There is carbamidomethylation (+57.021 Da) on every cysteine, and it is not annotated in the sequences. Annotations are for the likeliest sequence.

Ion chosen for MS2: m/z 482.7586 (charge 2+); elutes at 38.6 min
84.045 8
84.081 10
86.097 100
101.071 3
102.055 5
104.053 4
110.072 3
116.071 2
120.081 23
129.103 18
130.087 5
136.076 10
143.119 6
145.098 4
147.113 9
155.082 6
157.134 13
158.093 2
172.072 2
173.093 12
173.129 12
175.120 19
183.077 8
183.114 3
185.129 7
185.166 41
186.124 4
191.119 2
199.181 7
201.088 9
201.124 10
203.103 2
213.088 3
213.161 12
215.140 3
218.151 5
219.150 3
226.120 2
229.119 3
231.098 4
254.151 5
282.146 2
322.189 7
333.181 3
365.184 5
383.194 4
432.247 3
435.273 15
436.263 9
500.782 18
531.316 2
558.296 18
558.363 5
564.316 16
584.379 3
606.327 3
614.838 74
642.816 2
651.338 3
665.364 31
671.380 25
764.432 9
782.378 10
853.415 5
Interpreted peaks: y(1) 175.12; y(2) 322.19; y(3) 435.27; y(4) 564.32; y(5) 665.36; y(6) 764.43; b(2) 201.09; y(1)-NH3 158.09; b(2)-H2O 183.08; b(3)-H2O 282.15; b(4)-H2O 383.19; a(1) 102.06; a(2) 173.09; Imm-E-H2O 84.05; Imm-L/I 86.10; Imm-F 120.08
ID: EAVTELFR
Probability correct: 99%
PTMs: none; Molecular formula: C43H69N11O14; Explained intensity: 40%; Cleavages seen: 6 of 7; Measured neutral mass: 963.503 Da

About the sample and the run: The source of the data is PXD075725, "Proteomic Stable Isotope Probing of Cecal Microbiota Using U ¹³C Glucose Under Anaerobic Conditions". The enzyme used for digestion was trypsin. MS2 spectra: HCD, acquired on Orbitrap Fusion Lumos.